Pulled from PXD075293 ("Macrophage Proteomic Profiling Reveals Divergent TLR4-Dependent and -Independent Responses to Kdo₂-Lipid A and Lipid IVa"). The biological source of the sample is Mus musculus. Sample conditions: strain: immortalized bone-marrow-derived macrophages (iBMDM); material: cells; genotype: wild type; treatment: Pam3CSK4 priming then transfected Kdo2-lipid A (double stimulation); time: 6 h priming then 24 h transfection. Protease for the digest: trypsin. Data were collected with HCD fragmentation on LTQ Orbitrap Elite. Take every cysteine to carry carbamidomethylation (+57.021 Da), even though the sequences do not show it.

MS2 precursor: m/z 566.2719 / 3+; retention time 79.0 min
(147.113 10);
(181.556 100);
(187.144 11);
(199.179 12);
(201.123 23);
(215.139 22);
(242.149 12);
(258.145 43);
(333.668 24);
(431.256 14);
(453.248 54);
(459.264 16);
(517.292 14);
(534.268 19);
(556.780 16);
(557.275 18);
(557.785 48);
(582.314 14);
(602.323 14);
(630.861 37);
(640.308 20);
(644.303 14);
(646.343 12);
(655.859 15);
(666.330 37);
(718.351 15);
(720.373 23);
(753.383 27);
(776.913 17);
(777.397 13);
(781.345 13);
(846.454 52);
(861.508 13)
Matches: {"DRPPSSIYDPFAGM[Oxidation]K": "90%"}
Molecular formula: C75H113N19O24S | Monoisotopic mass: 1695.7927 Da | Error: +0.7 ppm | Intensity explained: 16%
Peak assignments:
y1 147.11
y6++ 333.67
b6 640.31
y6 666.33
b7 753.38
y7 781.35